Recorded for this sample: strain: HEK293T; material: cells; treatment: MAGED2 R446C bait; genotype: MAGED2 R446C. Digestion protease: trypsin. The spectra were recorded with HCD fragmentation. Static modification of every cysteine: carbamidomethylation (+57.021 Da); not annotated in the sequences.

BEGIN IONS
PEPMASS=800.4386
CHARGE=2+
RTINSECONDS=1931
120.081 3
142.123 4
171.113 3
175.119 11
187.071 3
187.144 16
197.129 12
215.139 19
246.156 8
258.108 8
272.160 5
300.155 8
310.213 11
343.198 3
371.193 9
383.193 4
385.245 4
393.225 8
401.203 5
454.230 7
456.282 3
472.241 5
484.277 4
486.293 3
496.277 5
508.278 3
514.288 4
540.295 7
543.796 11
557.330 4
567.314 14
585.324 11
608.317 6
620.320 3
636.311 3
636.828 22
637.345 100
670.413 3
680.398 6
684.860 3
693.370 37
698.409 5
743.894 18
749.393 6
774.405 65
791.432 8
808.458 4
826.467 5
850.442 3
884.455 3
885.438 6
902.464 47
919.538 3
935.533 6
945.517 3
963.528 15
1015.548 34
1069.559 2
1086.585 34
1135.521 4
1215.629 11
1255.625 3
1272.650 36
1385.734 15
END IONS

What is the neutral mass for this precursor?
1598.863 Da, i.e. (m/z − 1.00728) × 2.

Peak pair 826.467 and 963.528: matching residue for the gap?
Subtraction gives 137.061, which matches the residue mass of histidine (H) (137.059).

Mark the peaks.
y5 = 637.35 | y6 = 774.41 | y7 = 902.46 | y12(2+) = 693.37 | y11 = 1272.65 | y9 = 1086.59 | y8 = 1015.55 | y11(2+) = 636.83 | b2 = 215.14 | y13(2+) = 743.89 | a2 = 187.14 | y12 = 1385.73 | b9 = 963.53 | b6-H2O = 567.31 | b2-H2O = 197.13 | y1 = 175.12 | y9(2+) = 543.80 | y10 = 1215.63 | b6 = 585.32 | b3-H2O = 310.21 | int. LGEA = 371.19 | int. GEA = 258.11 | y3 = 393.23 | precursor-H2O(2+) = 791.43 | y2 = 246.16 | int. LGE = 300.16 | y4 = 540.30 | a9 = 935.53 | y10(2+) = 608.32 | y7-NH3 = 885.44 | b7-H2O = 680.40 | b8 = 826.47 | int. TLGE = 401.20 | b7 = 698.41 | int. TLG = 272.16 | b5-H2O = 496.28 | a6 = 557.33 | b5 = 514.29 | b4 = 385.25 | b8-H2O = 808.46 | b9-H2O = 945.52 | int. LG = 171.11 | y8(2+) = 508.28 | y5-NH3 = 620.32 | y12-NH3(2+) = 684.86 | int. GE = 187.07 | immonium F = 120.08 | a5 = 486.29 | a7 = 670.41 | y11-NH3 = 1255.63 | y9-NH3 = 1069.56

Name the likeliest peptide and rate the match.
LTLGEALQHPFFAR
Confidence: secure

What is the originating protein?
Dual specificity protein kinase CLK2 (CLK2, P49760), residues 468 to 481.

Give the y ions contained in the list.
y1, y2, y3, y4, y5, y6, y7, y8, y9, y10, y11, y12 and y13.

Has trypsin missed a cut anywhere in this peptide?
There are none.